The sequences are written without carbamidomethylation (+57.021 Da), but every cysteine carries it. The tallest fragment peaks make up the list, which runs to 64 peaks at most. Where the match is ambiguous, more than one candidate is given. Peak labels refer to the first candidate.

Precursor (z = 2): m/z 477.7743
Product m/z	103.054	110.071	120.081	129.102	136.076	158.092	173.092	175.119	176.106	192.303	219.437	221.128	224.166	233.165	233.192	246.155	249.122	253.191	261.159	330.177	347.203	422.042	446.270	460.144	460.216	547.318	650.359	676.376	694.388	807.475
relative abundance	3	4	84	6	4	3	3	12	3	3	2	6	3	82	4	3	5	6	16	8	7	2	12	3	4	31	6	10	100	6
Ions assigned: 175.12 y1 +R | 246.16 y2 +A | 347.20 y3 +T | 446.27 y4 +V | 547.32 y5 +T | 694.39 y6 +F | 807.48 y7 +I | 261.16 b2 +FI | 158.09 y1-NH3 | 330.18 y3-NH3 | 676.38 y6-H2O | 233.17 a2 | 173.09 TA internal | 221.13 FT-CO internal | 249.12 FT internal | 120.08 immonium F
Candidate: FIFTVTAR (confidence 99%)
Formula: C46H71N11O11
Precursor mass error: +0.6 ppm
Intensity explained: 88%
Bond coverage: 7 of 7
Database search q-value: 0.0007
Neutral mass: 953.534 Da
Order not shown by the fragments: none

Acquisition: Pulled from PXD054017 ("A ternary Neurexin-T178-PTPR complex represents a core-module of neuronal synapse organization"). Species listed for the study: Mus musculus and Rattus norvegicus. Proteolysis: trypsin.